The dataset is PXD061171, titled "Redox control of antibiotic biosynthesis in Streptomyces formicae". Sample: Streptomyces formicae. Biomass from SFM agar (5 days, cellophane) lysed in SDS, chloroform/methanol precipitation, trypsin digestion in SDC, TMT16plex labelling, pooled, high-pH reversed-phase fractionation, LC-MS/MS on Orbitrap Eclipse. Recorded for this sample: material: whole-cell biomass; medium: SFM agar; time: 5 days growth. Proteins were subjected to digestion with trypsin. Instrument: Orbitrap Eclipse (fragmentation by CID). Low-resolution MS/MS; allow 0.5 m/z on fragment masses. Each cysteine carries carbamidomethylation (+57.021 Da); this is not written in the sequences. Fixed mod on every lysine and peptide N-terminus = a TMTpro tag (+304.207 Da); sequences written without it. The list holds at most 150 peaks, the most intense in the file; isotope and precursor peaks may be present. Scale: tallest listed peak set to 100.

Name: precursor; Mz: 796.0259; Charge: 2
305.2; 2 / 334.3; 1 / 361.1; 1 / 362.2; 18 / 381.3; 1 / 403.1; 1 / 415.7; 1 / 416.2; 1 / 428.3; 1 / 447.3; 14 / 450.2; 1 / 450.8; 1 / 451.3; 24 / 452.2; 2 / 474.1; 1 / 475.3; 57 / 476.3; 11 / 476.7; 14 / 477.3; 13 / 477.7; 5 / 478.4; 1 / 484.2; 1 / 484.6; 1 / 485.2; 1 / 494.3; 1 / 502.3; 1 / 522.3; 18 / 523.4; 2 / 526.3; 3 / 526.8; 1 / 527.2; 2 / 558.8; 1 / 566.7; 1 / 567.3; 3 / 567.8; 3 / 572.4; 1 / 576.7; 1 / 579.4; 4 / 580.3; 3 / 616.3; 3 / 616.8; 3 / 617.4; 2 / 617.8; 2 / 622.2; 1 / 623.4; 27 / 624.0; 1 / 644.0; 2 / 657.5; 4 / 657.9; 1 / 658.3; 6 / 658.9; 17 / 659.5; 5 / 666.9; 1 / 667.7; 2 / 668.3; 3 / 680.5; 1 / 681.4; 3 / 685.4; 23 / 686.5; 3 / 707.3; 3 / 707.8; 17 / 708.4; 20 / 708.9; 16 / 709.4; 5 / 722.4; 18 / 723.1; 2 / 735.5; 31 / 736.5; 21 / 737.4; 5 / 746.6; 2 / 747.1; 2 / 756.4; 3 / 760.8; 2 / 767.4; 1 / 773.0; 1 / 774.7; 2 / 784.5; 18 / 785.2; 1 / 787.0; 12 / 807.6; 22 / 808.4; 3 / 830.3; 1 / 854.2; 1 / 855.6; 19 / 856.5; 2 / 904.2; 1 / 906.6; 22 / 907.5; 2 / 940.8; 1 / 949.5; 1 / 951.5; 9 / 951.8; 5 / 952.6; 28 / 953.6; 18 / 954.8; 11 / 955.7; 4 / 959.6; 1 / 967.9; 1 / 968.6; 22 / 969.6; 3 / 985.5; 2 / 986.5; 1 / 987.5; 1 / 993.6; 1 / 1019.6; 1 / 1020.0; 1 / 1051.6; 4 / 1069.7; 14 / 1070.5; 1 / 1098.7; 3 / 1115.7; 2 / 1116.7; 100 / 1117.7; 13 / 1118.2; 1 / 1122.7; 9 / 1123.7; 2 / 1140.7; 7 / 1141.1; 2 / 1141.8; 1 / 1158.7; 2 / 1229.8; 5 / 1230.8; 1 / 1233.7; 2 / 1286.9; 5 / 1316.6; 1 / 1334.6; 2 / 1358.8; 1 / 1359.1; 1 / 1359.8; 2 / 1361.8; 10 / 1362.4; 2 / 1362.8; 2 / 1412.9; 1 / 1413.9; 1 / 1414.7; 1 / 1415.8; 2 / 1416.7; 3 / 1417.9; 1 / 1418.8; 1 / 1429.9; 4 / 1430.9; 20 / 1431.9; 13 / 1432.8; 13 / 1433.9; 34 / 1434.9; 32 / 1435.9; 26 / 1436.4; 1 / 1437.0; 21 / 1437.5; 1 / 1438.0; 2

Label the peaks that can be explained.
451.3 is y1, 522.3 is y2, 623.4 is y3, 736.5 is y4, 807.6 is y5, 906.6 is y6, 1116.7 is y8, 1229.8 is y9, 362.2 is b1, 475.3 is b2, 685.4 is b4, 784.5 is b5, 855.6 is b6, 968.6 is b7, 1069.7 is b8, 1140.7 is b9, 1098.7 is y8-H2O, 1051.6 is b8-H2O, 1122.7 is b9-H2O, 447.3 is a2, 657.5 is a4, 787.0 is prec-H2O²⁺, 452.2 is y1 iso1, 476.3 is b2 iso1, 523.4 is y2 iso1, 686.5 is b4 iso1, 737.4 is y4 iso1, 808.4 is y5 iso1, 856.5 is b6 iso1, 907.5 is y6 iso1, 969.6 is b7 iso1, 1070.5 is b8 iso1, 1117.7 is y8 iso1, 1123.7 is b9-H2O iso1, 1230.8 is y9 iso1

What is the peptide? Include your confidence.
GLPIVALTAK - 0.99